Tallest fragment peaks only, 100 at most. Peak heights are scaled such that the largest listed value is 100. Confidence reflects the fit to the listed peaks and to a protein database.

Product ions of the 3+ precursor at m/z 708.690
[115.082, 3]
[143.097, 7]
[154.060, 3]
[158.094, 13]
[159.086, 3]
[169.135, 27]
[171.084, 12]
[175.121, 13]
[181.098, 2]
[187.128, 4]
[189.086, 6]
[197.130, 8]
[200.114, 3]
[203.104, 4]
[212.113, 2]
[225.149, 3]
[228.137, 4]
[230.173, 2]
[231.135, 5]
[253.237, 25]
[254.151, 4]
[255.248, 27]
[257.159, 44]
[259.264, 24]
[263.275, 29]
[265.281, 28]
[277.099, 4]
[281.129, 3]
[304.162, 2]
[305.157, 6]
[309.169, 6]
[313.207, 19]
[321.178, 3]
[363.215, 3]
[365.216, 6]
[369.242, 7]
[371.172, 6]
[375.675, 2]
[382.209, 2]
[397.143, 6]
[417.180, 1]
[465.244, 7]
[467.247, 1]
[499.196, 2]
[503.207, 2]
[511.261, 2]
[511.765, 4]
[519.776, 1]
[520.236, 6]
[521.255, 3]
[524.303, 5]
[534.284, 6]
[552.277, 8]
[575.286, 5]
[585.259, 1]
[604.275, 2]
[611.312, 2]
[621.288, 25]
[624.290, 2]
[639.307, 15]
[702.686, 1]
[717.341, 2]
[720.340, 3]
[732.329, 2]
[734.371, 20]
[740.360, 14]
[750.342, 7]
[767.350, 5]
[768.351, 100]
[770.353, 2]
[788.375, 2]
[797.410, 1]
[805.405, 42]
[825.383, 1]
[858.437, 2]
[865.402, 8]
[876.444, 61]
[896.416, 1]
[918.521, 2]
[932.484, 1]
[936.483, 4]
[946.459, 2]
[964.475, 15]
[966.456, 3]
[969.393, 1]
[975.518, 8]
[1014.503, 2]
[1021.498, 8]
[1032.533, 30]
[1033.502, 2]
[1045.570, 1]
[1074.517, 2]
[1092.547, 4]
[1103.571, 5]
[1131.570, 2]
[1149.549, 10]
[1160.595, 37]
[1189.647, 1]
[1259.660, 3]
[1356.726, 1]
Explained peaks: y1 175.121, y2 304.162, y4 520.236, y5 621.288, y6 734.371, y7 805.405, y8 876.444, y9 975.518, y10 1032.533, y11 1103.571, y12 1160.595, y13 1259.660, y14 1356.726, b1 465.244, b2 552.277, b3 639.307, b4 768.351, b5 865.402, b6 964.475, b7 1021.498, b8 1092.547, b9 1149.549, y1-NH3 158.094, y4-NH3 503.207, y6-NH3 717.341, y7-NH3 788.375, y8-H2O 858.437, b4-H2O 750.342, b6-H2O 946.459, b8-H2O 1074.517, a3 611.312, a4 740.360, a6 936.483, p-H2O³⁺ 702.686, PV-CO internal 169.135, TS internal 189.086, PV internal 197.130, VGA internal 228.137, PVG internal 254.151, PVGAG internal 382.209
Proposed peptides:
1. (tmtpro)-C(cam)SSEPVGAGVAALTSEER - secure
Modifications: a TMTpro tag on the N-terminus and carbamidomethylation on C1 | Elemental formula: C81[13C]7H147N23[15N]2O33S | Calculated monoisotopic mass: 2123.0489 Da | Backbone bonds with an ion: 16 of 17 | Residues whose order the peaks leave open: S15-E16

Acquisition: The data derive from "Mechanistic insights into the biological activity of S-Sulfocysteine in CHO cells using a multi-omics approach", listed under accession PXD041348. Sample from Cricetulus griseus. The sample: run type: fraction series; strain: CHO-K1 GS; material: cells; extract: tryptic peptides, high pH reversed-phase fraction; fraction: fraction 1. Protease for the digest: trypsin. Instrument of acquisition: timsTOF Pro.